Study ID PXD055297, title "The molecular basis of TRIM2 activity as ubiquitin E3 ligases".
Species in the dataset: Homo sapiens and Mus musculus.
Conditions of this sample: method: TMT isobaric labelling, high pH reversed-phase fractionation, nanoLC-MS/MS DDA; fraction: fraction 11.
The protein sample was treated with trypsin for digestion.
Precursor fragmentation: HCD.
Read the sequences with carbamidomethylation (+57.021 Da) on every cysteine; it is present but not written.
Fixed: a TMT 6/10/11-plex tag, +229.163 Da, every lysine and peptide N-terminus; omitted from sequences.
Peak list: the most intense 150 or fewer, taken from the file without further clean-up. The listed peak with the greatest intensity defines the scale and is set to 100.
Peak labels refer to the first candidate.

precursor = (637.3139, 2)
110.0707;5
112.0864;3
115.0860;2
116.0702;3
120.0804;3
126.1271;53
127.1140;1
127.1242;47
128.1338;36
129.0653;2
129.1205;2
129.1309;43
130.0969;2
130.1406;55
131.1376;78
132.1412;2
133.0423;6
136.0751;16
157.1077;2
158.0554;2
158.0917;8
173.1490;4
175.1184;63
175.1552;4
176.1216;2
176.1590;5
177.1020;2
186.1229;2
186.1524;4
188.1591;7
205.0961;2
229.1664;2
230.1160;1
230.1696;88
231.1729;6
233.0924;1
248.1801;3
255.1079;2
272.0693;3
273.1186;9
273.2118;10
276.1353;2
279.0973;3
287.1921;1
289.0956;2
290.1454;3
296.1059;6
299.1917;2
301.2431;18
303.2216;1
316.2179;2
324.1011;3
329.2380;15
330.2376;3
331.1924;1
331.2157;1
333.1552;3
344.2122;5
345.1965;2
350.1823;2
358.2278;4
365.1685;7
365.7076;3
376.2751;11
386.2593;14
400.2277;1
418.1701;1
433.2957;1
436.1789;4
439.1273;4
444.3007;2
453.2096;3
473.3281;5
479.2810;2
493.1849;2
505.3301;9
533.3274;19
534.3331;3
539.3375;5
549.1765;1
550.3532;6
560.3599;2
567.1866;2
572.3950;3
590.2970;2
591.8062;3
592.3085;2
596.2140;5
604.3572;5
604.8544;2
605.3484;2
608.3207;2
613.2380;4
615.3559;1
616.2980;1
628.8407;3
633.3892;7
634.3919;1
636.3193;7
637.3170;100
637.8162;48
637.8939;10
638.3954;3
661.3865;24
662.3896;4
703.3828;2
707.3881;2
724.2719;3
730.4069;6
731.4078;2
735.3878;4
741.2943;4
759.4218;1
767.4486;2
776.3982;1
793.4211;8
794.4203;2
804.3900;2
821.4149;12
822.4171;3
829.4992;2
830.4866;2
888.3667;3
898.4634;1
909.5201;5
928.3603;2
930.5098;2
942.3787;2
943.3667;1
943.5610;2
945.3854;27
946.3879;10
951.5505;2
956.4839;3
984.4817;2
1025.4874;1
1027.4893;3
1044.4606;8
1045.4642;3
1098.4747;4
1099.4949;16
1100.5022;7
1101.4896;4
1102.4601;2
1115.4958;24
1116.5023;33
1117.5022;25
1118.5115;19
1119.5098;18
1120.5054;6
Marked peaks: 175.1184 -> y1, 290.1454 -> y2, 453.2096 -> y3, 613.2380 -> y4, 741.2943 -> y5, 888.3667 -> y6, 945.3854 -> y7, 329.2380 -> b1, 386.2593 -> b2, 533.3274 -> b3, 661.3865 -> b4, 821.4149 -> b5, 984.4817 -> b6, 157.1077 -> y1-H2O, 158.0917 -> y1-NH3, 273.1186 -> y2-NH3, 436.1789 -> y3-NH3, 596.2140 -> y4-NH3, 724.2719 -> y5-NH3, 928.3603 -> y7-NH3, 804.3900 -> b5-NH3, 301.2431 -> a1, 505.3301 -> a3, 633.3892 -> a4, 793.4211 -> a5, 956.4839 -> a6, 637.3170 -> p²⁺, 177.1020 -> GF-CO internal, 205.0961 -> GF internal, 276.1353 -> FQ internal, 279.0973 -> YD internal, 289.0956 -> QC internal, 296.1059 -> CY-CO internal, 324.1011 -> CY internal, 333.1552 -> GFQ internal, 439.1273 -> CYD internal, 493.1849 -> GFQC internal, 567.1866 -> QCYD internal, 112.0864 -> imm(R-NH3), 120.0804 -> imm(F), 133.0423 -> imm(C(cam)), 136.0751 -> imm(Y), 230.1696 -> cleaved tag, 126.1271 -> reporter ion, 127.1242 -> reporter ion, 128.1338 -> reporter ion, 129.1309 -> reporter ion, 130.1406 -> reporter ion, 131.1376 -> reporter ion, 132.1412 -> reporter ion M+1, 176.1216 -> y1 M+1, 231.1729 -> cleaved tag M+1, 534.3331 -> b3 M+1, 634.3919 -> a4 M+1, 637.8162 -> p²⁺ M+1, 662.3896 -> b4 M+1, 794.4203 -> a5 M+1, 822.4171 -> b5 M+1, 946.3879 -> y7 M+1
Shortlist:
1. VGFQCYDR (99%)
Formula: C53[13C]4H85N14[15N]O16S | Explained intensity: 70% | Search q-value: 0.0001 | Residues whose order the peaks leave open: none